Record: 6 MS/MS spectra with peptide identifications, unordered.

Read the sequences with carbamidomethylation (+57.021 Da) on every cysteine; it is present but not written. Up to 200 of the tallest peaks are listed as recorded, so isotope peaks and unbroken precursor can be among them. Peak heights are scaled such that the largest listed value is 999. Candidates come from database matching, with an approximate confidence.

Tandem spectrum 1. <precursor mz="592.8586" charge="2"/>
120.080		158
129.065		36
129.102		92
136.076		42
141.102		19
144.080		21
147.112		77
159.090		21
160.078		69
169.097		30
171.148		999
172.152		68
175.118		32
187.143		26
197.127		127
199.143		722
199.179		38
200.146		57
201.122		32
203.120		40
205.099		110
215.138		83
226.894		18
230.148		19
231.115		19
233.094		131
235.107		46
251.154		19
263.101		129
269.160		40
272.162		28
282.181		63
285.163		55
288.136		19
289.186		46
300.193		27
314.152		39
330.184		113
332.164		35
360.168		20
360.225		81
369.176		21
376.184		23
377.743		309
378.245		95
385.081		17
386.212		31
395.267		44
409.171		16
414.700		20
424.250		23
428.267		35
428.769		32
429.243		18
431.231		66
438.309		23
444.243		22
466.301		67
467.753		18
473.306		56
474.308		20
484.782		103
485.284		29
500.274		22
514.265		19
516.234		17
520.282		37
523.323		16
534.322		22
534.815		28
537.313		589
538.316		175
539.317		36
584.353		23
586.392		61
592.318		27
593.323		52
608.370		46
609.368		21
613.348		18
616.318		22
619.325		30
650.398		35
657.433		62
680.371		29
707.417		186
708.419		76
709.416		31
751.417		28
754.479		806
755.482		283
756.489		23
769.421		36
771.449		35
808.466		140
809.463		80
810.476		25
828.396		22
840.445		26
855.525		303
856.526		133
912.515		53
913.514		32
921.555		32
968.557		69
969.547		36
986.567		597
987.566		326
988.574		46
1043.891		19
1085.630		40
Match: VVMTPALLAAAK (very high)
Theoretical neutral mass: 1183.6999 Da
Precursor mass error: +2.3 ppm
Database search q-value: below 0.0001
Residues whose order the peaks leave open: none
Explained peaks: 129.10 y1-H2O, 141.10 internal-PA-CO, 147.11 y1, 169.10 internal-PA, 171.15 a2, 172.15 a2 M+1, 199.14 b2, 200.15 b2 M+1, 201.12 y2-NH3, 203.12 internal-VM-CO, 205.10 internal-MT-CO, 231.12 internal-VM, 233.09 internal-MT, 272.16 y3-NH3, 282.18 internal-PAL, 289.19 y3, 314.15 internal-VMT-H2O, 330.18 b3, 332.16 internal-VMT, 360.23 y4, 377.74 y8++, 378.25 y8++ M+1, 395.27 internal-PALL, 428.27 y9++, 428.77 y9++ M+1, 431.23 b4, 466.30 internal-PALLA, 473.31 y5, 474.31 y5 M+1, 484.78 y10-H2O++, 485.28 y10-H2O++ M+1, 586.39 y6, 657.43 y7, 754.48 y8, 755.48 y8 M+1, 756.49 y8 M+2, 855.53 y9, 856.53 y9 M+1, 968.56 y10-H2O, 969.55 y10-NH3, 986.57 y10, 987.57 y10 M+1, 988.57 y10 M+2, 1085.63 y11

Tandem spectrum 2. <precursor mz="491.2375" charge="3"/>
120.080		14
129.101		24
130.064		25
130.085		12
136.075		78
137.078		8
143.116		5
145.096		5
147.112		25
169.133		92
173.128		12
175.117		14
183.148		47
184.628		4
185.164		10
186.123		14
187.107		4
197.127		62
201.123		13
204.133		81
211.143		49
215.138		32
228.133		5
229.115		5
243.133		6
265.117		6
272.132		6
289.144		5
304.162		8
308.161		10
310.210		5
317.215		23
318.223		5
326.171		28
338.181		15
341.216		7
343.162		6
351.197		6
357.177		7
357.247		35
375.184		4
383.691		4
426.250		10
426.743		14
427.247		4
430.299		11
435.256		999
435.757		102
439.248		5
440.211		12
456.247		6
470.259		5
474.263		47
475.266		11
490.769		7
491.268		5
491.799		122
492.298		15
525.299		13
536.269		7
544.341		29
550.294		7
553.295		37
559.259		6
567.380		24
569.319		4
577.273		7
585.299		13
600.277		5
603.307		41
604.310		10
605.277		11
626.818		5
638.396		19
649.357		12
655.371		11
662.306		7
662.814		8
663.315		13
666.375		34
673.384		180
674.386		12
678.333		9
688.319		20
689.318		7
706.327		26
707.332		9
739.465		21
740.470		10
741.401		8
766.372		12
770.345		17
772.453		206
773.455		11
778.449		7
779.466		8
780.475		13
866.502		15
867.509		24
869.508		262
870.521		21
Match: DRFWTYEGLER (high)
Theoretical neutral mass: 1470.6892 Da
Precursor mass error: +1.0 ppm
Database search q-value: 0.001
Residues whose order the peaks leave open: D1-R2, F3-W4, G8-L9
Explained peaks: 120.08 immonium F, 136.08 immonium Y, 137.08 immonium Y M+1, 175.12 y1, 272.13 b2, 304.16 y2, 383.69 y6++, 456.25 y4-H2O, 474.26 y4, 475.27 y4 M+1, 585.30 y5-H2O, 603.31 y5, 604.31 y5 M+1, 605.28 b4, 678.33 a5, 688.32 b5-H2O, 689.32 b5-H2O M+1, 706.33 b5, 707.33 b5 M+1, 766.37 y6

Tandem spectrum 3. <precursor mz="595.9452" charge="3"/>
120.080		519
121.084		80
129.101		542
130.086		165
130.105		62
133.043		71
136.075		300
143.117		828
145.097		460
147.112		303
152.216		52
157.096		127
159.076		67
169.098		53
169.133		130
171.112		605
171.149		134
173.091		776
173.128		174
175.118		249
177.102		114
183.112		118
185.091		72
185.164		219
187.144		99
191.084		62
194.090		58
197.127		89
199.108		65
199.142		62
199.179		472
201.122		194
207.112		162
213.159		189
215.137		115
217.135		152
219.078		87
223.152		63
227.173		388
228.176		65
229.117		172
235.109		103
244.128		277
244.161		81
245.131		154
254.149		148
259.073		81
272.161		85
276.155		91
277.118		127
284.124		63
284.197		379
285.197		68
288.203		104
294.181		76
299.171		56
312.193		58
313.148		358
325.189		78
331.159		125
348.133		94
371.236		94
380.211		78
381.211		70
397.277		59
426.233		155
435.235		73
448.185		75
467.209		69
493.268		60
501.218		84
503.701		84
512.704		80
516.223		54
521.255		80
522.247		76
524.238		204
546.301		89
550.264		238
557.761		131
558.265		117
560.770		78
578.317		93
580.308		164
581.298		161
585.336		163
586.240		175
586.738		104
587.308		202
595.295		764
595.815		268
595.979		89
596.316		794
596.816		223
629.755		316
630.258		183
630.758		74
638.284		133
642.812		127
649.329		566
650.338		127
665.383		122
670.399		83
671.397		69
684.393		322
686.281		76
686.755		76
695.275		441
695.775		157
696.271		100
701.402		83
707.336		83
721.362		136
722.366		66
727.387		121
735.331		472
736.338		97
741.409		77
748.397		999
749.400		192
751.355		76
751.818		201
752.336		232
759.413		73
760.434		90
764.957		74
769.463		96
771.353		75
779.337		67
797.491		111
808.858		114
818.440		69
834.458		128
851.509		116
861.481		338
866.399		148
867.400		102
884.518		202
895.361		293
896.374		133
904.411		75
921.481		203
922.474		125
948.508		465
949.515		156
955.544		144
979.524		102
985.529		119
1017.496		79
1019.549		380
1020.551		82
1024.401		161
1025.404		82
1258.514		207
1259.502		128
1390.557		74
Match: AVILMSFECPHCGHK (very high)
Theoretical neutral mass: 1784.8161 Da
Precursor mass error: -1.3 ppm
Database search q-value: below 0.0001
Residues whose order the peaks leave open: A1-V2, C12-H14
Explained peaks: 120.08 immonium F, 121.08 immonium F M+1, 129.10 y1-H2O, 130.09 y1-NH3, 130.11 y1-H2O M+1, 133.04 immonium C(cam), 143.12 a2, 147.11 y1, 171.11 b2, 284.20 b3, 397.28 b4, 448.19 y7++, 501.22 y4, 503.70 y8-H2O++, 512.70 y8++, 586.24 y9++, 586.74 y9++ M+1, 629.76 y10++, 630.26 y10++ M+1, 630.76 y10++ M+2, 638.28 y5, 686.76 y11-NH3++, 695.28 y11++, 695.78 y11++ M+1, 696.27 y11++ M+2, 735.33 y6, 736.34 y6 M+1, 895.36 y7, 1024.40 y8, 1025.40 y8 M+1, 1258.51 y10

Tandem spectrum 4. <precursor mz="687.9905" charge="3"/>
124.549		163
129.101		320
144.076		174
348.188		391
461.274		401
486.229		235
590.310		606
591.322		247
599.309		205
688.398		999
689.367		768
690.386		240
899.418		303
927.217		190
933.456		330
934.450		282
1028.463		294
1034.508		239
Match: KQNDINGEETDEVELNSK (high)
Theoretical neutral mass: 2060.9498 Da
Precursor mass error: -0.1 ppm
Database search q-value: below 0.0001
Residues whose order the peaks leave open: K1-D4, N6-E8, D11-V13, N16-K18
Explained peaks: 129.10 y1-H2O, 348.19 y3, 461.27 y4, 486.23 b4, 590.31 y5, 599.31 b5, 899.42 b8, 933.46 y8, 1028.46 b9, 1034.51 y9

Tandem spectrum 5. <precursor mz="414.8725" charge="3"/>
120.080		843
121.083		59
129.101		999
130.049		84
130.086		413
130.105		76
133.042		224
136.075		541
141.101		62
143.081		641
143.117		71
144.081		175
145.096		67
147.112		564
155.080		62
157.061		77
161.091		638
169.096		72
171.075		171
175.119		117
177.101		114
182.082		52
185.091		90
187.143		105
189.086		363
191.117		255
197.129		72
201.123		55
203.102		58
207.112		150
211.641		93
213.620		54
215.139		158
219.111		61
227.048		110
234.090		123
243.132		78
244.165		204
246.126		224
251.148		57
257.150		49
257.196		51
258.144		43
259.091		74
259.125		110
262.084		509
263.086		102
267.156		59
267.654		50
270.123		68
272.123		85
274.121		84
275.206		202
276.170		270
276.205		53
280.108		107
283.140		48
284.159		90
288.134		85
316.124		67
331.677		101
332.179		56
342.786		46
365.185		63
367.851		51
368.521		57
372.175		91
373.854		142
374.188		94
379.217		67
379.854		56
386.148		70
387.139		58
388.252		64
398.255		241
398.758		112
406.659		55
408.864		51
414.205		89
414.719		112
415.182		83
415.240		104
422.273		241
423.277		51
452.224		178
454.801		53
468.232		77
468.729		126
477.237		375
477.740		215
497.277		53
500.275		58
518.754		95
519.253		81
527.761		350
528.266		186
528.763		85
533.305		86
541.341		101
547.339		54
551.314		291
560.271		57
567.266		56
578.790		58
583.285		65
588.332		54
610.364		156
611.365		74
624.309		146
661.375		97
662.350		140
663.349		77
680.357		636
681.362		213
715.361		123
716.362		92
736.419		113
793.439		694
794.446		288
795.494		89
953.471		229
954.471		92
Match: STTCIEEFKK (very high)
Theoretical neutral mass: 1241.5962 Da
Precursor mass error: -0.4 ppm
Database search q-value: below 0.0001
Residues whose order the peaks leave open: S1-T2
Explained peaks: 120.08 immonium F, 121.08 immonium F M+1, 129.10 y1-H2O, 130.09 y1-NH3, 130.11 y1-H2O M+1, 133.04 immonium C(cam), 147.11 y1, 161.09 a2, 171.08 b2-H2O, 185.09 internal-TT-H2O, 189.09 b2, 203.10 internal-TT, 211.64 y3++, 215.14 internal-IE-CO, 234.09 internal-TC-CO, 243.13 internal-IE, 246.13 internal-CI-CO, 257.20 y2-H2O, 259.09 internal-EE, 262.08 internal-TC, 263.09 internal-TC M+1, 267.16 y4-H2O++, 272.12 b3-H2O, 274.12 internal-CI, 275.21 y2, 276.17 internal-FK, 331.68 y5-H2O++, 332.18 y5-H2O++ M+1, 372.18 internal-IEE, 408.86 precursor-H2O+++, 422.27 y3, 423.28 y3 M+1, 468.23 y7-H2O++, 468.73 y7-NH3++, 477.24 y7++, 477.74 y7++ M+1, 518.75 y8-H2O++, 519.25 y8-H2O++ M+1, 527.76 y8++, 528.27 y8++ M+1, 528.76 y8++ M+2, 533.31 y4-H2O, 551.31 y4, 662.35 y5-H2O, 663.35 y5-H2O M+1, 680.36 y5, 681.36 y5 M+1, 793.44 y6, 794.45 y6 M+1, 953.47 y7, 954.47 y7 M+1

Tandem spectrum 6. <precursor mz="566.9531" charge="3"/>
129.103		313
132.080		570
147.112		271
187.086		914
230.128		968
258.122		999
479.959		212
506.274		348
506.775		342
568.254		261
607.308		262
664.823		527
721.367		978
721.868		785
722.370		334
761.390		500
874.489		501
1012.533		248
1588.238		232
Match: AWLDMAHIVQCLNK (very high)
Theoretical neutral mass: 1697.8382 Da
Precursor mass error: -0.4 ppm
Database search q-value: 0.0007
Residues whose order the peaks leave open: A1-W2, M5-A6, V9-N13
Explained peaks: 129.10 y1-H2O, 147.11 y1, 230.13 a2, 258.12 b2, 506.27 y8++, 506.78 y8++ M+1, 607.31 y10++, 664.82 y11++, 721.37 y12++, 721.87 y12++ M+1, 722.37 y12++ M+2, 761.39 y6, 874.49 y7

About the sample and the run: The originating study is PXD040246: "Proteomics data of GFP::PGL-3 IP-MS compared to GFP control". Source species: Caenorhabditis elegans. Sample conditions: material: embryos; treatment: heat stress (26 °C); extract: GFP-Trap immunoprecipitation. Enzyme: trypsin. MS instrument: Orbitrap Exploris 480 | fragmentation: HCD.